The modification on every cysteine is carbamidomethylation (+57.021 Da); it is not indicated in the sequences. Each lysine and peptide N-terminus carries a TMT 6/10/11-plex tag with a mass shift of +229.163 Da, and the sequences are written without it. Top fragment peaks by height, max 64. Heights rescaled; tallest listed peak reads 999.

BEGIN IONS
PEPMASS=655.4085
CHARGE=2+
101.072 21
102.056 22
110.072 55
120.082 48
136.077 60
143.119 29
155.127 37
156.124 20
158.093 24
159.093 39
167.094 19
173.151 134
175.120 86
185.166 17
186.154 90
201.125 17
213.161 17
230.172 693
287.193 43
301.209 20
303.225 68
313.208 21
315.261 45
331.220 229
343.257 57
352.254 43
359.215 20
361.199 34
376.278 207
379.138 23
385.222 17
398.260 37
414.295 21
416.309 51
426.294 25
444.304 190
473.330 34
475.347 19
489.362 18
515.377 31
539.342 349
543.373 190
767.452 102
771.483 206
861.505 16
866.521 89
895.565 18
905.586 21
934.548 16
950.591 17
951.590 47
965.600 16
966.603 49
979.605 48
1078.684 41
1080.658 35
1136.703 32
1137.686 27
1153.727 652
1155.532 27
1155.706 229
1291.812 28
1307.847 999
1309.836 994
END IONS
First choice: TIVIDYK [98%]
PTMs: only the fixed ones
Chemical formula: C56[13C]8H106N10[15N]2O16
Precursor mass error: -2.6 ppm
Explained intensity: 37%
Backbone bonds with an ion: 5 of 6
Taxon: Cupriavidus necator
Order not fixed by the main ion series: I4-D5
Peak annotations:
136.08: immonium Y
230.17: tag ion
303.23: a1
331.22: b1
376.28: y1
416.31: a2
426.29: b2-18
444.30: b2
515.38: a3
539.34: y2
543.37: b3
767.45: y4
771.48: b5
866.52: y5
934.55: b6
979.61: y6

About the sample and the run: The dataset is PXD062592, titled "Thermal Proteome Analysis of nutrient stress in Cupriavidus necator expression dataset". Sample source (organism): Cupriavidus necator H16. Conditions of this sample: strain: H16; material: cells. Protein digestion was performed with trypsin. The mass spectrometer was Q Exactive. Peaks come from MaxQuant's processed lists, in which most multiply charged fragments are given as 1+.